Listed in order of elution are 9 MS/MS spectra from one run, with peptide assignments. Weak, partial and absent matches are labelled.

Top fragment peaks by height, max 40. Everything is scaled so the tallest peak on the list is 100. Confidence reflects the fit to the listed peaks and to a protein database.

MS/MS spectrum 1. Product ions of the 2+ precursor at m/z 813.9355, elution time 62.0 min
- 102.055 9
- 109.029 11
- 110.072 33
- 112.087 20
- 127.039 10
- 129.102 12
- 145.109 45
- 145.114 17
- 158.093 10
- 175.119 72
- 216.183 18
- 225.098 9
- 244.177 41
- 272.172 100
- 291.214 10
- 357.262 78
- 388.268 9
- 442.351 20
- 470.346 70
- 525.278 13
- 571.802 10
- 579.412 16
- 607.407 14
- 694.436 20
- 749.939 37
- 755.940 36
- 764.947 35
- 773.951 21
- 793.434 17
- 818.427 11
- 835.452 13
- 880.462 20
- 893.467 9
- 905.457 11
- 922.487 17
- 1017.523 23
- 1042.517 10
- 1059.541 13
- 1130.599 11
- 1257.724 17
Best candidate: [iTRAQ4plex]-VLLHSPGRPSS[Phospho]PR
ID confidence: 0.90
Other candidates: [iTRAQ4plex]-VLLHSPGRPS[Phospho]SPR [0.05]
The fragments leave the site open.
Intensity explained: 70% | Protein match: PDZ and LIM domain protein 2 (Pdlim2, Q8R1G6)
Marked peaks, assuming the first: 110.072 [imm H]; 112.087 [imm R-NH3]; 145.109 [whole tag]; 158.093 [y1-NH3]; 175.119 [y1]; 216.183 [a1]; 225.098 [int. HS]; 244.177 [b1]; 272.172 [y2]; 357.262 [b2]; 442.351 [a3]; 470.346 [b3]; 525.278 [y5-H3PO4]; 579.412 [a4]; 607.407 [b4]; 694.436 [b5]; 764.947 [precursor-H3PO4++]; 835.452 [y8-H3PO4]; 922.487 [y9-H3PO4]; 1059.541 [y10-H3PO4]; 1257.724 [b11-H3PO4]

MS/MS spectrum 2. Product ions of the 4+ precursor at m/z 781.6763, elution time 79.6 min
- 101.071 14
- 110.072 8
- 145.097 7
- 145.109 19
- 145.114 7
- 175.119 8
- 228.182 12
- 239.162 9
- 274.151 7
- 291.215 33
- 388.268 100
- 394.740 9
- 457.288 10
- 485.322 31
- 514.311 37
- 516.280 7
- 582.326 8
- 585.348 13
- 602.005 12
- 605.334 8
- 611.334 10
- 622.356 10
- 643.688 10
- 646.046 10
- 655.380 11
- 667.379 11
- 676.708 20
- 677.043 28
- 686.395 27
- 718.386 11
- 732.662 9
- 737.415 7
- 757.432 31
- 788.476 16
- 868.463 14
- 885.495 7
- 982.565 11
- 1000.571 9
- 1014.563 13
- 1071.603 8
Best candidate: [iTRAQ4plex]-ELEK[iTRAQ4plex]PM[Oxidation]QSK[iTRAQ4plex]PQSPVIQATAGS[Phospho]PK[iTRAQ4plex]
ID confidence: 0.90
Intensity explained: 68% | Protein match: Brefeldin A-inhibited guanine nucleotide-exchange protein 2 (Arfgef2, A2A5R2)
Marked peaks: 101.071 [imm Q]; 145.109 [whole tag]; 274.151 [b1]; 291.215 [y1]; 388.268 [y2]; 394.740 [b4++]; 457.288 [y3-H3PO4]; 514.311 [y4-H3PO4]; 516.280 [b3]; 582.326 [b11+++]; 585.348 [y5-H3PO4]; 611.334 [b12+++]; 622.356 [int. PQSPVI]; 643.688 [b13+++]; 676.708 [b14+++]; 677.043 [b14+++ isotope]; 686.395 [y6-H3PO4]; 757.432 [y7-H3PO4]; 788.476 [b4]; 885.495 [y8-H3PO4]; 1014.563 [b14++]

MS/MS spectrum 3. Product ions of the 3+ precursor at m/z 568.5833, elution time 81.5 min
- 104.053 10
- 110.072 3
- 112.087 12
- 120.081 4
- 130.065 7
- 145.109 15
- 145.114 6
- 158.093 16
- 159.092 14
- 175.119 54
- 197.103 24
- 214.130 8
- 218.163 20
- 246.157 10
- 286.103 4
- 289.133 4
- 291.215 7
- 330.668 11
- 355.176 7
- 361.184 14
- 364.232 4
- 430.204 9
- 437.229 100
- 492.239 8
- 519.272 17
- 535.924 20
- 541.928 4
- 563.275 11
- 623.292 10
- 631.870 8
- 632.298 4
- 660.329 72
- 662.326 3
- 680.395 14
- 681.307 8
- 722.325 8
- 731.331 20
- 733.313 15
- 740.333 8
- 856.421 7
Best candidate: [iTRAQ4plex]-TDS[Phospho]TSDGRPAWMR
ID confidence: 0.70
Other candidates: [iTRAQ4plex]-TDSTS[Phospho]DGRPAWMR [0.15]; [iTRAQ4plex]-TDST[Phospho]SDGRPAWMR [0.10]
The fragments leave the site open.
Protein match: Cytoplasmic dynein 1 heavy chain 1 (Dync1h1, Q9JHU4)
Marked peaks, assuming the first: 104.053 [imm M]; 112.087 [imm R-NH3]; 145.109 [whole tag]; 158.093 [y1-NH3]; 159.092 [imm W]; 175.119 [y1]; 214.130 [int. GR]; 218.163 [a1]; 246.157 [b1]; 289.133 [y2-NH3]; 330.668 [y5++]; 355.176 [int. PAW]; 361.184 [b2]; 430.204 [b3-H3PO4]; 437.229 [y7++]; 492.239 [y3]; 535.924 [precursor-H3PO4+++]; 563.275 [y4]; 623.292 [y11-H3PO4++]; 660.329 [y5]; 733.313 [b6-H3PO4]; 856.421 [y7-NH3]

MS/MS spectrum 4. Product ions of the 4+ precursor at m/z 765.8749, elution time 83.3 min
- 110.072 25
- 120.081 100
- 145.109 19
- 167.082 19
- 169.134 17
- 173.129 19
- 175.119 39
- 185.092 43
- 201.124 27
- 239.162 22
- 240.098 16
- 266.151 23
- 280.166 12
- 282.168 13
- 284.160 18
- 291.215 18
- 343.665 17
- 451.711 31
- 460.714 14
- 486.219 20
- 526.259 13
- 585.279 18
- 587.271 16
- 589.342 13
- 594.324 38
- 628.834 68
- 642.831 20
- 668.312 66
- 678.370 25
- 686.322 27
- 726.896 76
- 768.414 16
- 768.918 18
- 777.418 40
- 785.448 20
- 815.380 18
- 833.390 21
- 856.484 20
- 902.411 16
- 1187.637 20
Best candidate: [iTRAQ4plex]-HSSETFSSTTTVTPVS[Phospho]PSFAHNSK[iTRAQ4plex]R
ID confidence: 0.99
Intensity explained: 78% | Protein match: Insulin receptor substrate 2 (Irs2, P81122)
Marked peaks: 110.072 [imm H]; 120.081 [imm F]; 145.109 [whole tag]; 167.082 [int. PS-H2O]; 173.129 [int. TV-CO]; 175.119 [y1]; 185.092 [int. PS]; 201.124 [int. TV]; 282.168 [b1]; 343.665 [b5++]; 451.711 [b7-H2O++]; 460.714 [b7++]; 585.279 [b4]; 594.324 [y9++]; 628.834 [y10-H3PO4++]; 668.312 [b5-H2O]; 678.370 [y11-H3PO4++]; 686.322 [b5]; 726.896 [y12-H3PO4++]; 777.418 [y13-H3PO4++]; 785.448 [y5]; 815.380 [b6-H2O]; 833.390 [b6]; 856.484 [y6]; 902.411 [b7-H2O]; 1187.637 [y9]

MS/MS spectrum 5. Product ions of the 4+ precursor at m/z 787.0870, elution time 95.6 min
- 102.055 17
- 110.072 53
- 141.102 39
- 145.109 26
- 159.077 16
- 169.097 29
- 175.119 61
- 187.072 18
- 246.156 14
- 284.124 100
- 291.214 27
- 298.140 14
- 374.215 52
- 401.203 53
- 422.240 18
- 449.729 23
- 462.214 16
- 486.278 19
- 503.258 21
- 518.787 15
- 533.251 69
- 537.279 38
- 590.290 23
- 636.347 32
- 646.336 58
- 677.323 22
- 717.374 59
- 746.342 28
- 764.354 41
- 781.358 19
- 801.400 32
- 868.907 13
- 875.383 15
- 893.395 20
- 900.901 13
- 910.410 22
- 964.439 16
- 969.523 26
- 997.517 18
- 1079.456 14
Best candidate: [iTRAQ4plex]-MEGAIAIS[Phospho]SAHSM[Oxidation]DAADPADAESSSEGAAR
ID confidence: 0.50
Other candidates: [iTRAQ4plex]-MEGAIAISS[Phospho]AHSM[Oxidation]DAADPADAESSSEGAAR [0.25]; [iTRAQ4plex]-MEGAIAISSAHS[Phospho]M[Oxidation]DAADPADAESSSEGAAR [0.20]
The fragments leave the site open.
Protein match: Plasma membrane ascorbate-dependent reductase CYBRD1 (Cybrd1, Q925G2)
Marked peaks, assuming the first: 102.055 [imm E]; 110.072 [imm H]; 141.102 [int. PA-CO]; 145.109 [whole tag]; 159.077 [int. SA]; 169.097 [int. PA]; 175.119 [y1]; 187.072 [int. EG]; 246.156 [y2]; 284.124 [int. ADP]; 374.215 [y4]; 462.214 [b3]; 503.258 [y5]; 533.251 [b4]; 590.290 [y6]; 646.336 [b5]; 677.323 [y7]; 717.374 [b6]; 746.342 [y8-H2O]; 764.354 [y8]; 875.383 [y9-H2O]; 893.395 [y9]; 900.901 [b17-H3PO4++]; 964.439 [y10]; 1079.456 [y11]

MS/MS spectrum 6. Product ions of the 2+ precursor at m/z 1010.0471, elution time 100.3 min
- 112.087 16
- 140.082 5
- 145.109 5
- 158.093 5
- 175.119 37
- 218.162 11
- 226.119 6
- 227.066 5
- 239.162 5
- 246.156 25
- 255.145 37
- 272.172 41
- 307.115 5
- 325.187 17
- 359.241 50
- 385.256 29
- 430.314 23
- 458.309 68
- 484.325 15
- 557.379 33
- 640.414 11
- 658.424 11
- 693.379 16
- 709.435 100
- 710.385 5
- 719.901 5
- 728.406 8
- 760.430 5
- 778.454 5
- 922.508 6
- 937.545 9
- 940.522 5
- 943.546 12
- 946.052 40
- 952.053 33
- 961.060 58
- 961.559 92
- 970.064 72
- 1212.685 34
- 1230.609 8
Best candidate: [iTRAQ4plex]-TLVVTANRGSS[Phospho]PQVLPR
ID confidence: 0.95
Intensity explained: 75% | Protein match: Immunoglobulin superfamily member 11 (Igsf11, P0C673)
Marked peaks: 112.087 [imm R-NH3]; 145.109 [whole tag]; 158.093 [y1-NH3]; 175.119 [y1]; 218.162 [a1]; 226.119 [int. PQ]; 246.156 [b1]; 255.145 [y2-NH3]; 272.172 [y2]; 325.187 [int. PQV]; 359.241 [b2]; 385.256 [y3]; 430.314 [a3]; 458.309 [b3]; 484.325 [y4]; 557.379 [b4]; 640.414 [b5-H2O]; 658.424 [b5]; 709.435 [y6]; 778.454 [y7-H3PO4]; 922.508 [y9-H3PO4]; 961.060 [precursor-H3PO4++]; 961.559 [precursor-H3PO4++ isotope]; 1212.685 [b11-H3PO4]

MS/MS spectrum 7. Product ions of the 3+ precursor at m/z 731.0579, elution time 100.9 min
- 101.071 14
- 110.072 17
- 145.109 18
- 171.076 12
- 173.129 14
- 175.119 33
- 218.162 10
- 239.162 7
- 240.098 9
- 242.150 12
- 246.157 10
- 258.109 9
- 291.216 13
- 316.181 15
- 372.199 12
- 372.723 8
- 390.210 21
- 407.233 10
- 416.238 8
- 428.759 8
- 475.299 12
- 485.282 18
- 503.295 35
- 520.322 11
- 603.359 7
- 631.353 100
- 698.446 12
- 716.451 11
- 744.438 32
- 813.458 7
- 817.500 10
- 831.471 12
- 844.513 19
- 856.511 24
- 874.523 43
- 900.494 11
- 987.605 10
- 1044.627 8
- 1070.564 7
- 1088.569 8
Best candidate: [iTRAQ4plex]-TGSLQLSSTSIGTSS[Phospho]LK[iTRAQ4plex]R
ID confidence: 0.55
Other candidates: [iTRAQ4plex]-TGSLQLSSTSIGTS[Phospho]SLK[iTRAQ4plex]R [0.40]
The fragments leave the site open.
Protein match: Cordon-bleu protein-like 1 (Cobll1, Q3UMF0)
Marked peaks, assuming the first: 101.071 [imm Q]; 145.109 [whole tag]; 175.119 [y1]; 218.162 [a1]; 242.150 [int. LQ]; 246.157 [b1]; 372.199 [b3-H2O]; 390.210 [b3]; 475.299 [a4]; 485.282 [b4-H2O]; 503.295 [b4]; 603.359 [a5]; 631.353 [b5]; 716.451 [y5-H3PO4]; 744.438 [b6]; 813.458 [b7-H2O]; 817.500 [y6-H3PO4]; 831.471 [b7]; 874.523 [y7-H3PO4]; 900.494 [b8-H2O]; 987.605 [y8-H3PO4]; 1088.569 [b10-H2O]

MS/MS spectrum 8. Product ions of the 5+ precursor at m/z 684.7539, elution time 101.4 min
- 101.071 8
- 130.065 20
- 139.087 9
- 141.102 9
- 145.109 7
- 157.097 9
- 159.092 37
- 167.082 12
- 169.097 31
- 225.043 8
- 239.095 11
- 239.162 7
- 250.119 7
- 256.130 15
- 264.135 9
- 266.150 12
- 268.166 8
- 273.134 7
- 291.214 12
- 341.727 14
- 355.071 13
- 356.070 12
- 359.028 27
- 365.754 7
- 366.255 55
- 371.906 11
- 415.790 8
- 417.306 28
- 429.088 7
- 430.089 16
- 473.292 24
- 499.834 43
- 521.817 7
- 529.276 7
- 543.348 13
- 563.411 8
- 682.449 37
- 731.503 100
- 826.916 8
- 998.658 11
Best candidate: [iTRAQ4plex]-K[iTRAQ4plex]PPAPPS[Phospho]PVQSQS[Phospho]PSTNWSPAVPAK[iTRAQ4plex]K[iTRAQ4plex]
ID confidence: 0.40
Other candidates: [iTRAQ4plex]-K[iTRAQ4plex]PPAPPS[Phospho]PVQSQSPS[Phospho]TNWSPAVPAK[iTRAQ4plex]K[iTRAQ4plex] [0.15]; [iTRAQ4plex]-K[iTRAQ4plex]PPAPPS[Phospho]PVQS[Phospho]QSPSTNWSPAVPAK[iTRAQ4plex]K[iTRAQ4plex] [0.15]; [iTRAQ4plex]-K[iTRAQ4plex]PPAPPS[Phospho]PVQSQSPST[Phospho]NWSPAVPAK[iTRAQ4plex]K[iTRAQ4plex] [0.10]
The fragments leave the site open.
Marked peaks, assuming the first: 101.071 [imm Q]; 141.102 [int. PA-CO]; 145.109 [whole tag]; 159.092 [imm W]; 169.097 [int. PA]; 256.130 [int. SPA]; 266.150 [int. PPA]; 268.166 [int. PAV]; 291.214 [y1]; 341.727 [b4++]; 366.255 [y4++]; 415.790 [y5++]; 417.306 [b1]; 473.292 [b7-H3PO4++]; 499.834 [y7++]; 521.817 [b8-H3PO4++]; 543.348 [y8++]; 563.411 [y2]; 682.449 [b4]; 731.503 [y4]; 998.658 [y7]

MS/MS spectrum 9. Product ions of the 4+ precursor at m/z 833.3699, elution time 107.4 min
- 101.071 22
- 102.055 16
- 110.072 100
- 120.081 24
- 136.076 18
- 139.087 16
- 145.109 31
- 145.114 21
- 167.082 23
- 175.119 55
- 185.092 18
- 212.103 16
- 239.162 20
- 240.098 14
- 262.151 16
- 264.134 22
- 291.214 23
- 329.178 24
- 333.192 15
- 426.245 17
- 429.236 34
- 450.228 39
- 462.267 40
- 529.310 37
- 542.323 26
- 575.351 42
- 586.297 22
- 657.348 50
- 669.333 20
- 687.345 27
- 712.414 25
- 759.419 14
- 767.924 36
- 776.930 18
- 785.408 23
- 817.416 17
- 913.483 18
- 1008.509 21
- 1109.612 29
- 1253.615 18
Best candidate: [iTRAQ4plex]-FHLDQNM[Oxidation]GS[Phospho]SEPDLRSS[Phospho]PVNSHLSLSR
ID confidence: 0.35
Other candidates: [iTRAQ4plex]-FHLDQNM[Oxidation]GSS[Phospho]EPDLRSS[Phospho]PVNSHLSLSR [0.30]; [iTRAQ4plex]-FHLDQNM[Oxidation]GS[Phospho]SEPDLRS[Phospho]SPVNSHLSLSR [0.15]; [iTRAQ4plex]-FHLDQNM[Oxidation]GSS[Phospho]EPDLRS[Phospho]SPVNSHLSLSR [0.10]
The fragments leave the site open.
Protein match: Protein WWC2 (Wwc2, Q6NXJ0)
Marked peaks, assuming the first: 101.071 [imm Q]; 102.055 [imm E]; 110.072 [imm H]; 120.081 [imm F]; 145.109 [whole tag]; 175.119 [y1]; 262.151 [y2]; 329.178 [b4++]; 429.236 [b2]; 450.228 [b6++]; 462.267 [y4]; 542.323 [b3]; 575.351 [y5]; 657.348 [b4]; 712.414 [y6]; 767.924 [y14-H3PO4++]; 785.408 [b5]; 913.483 [y8]; 1109.612 [y10]

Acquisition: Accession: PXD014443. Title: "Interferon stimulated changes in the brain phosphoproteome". Taxonomy: Mus musculus. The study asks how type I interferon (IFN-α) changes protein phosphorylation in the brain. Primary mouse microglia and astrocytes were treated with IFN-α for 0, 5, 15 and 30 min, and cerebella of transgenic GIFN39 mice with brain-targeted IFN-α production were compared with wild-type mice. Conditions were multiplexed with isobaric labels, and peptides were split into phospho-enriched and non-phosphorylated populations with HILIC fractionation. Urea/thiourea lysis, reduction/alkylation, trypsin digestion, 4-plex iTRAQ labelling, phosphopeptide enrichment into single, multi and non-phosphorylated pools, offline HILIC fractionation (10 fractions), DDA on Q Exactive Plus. The protease used was trypsin.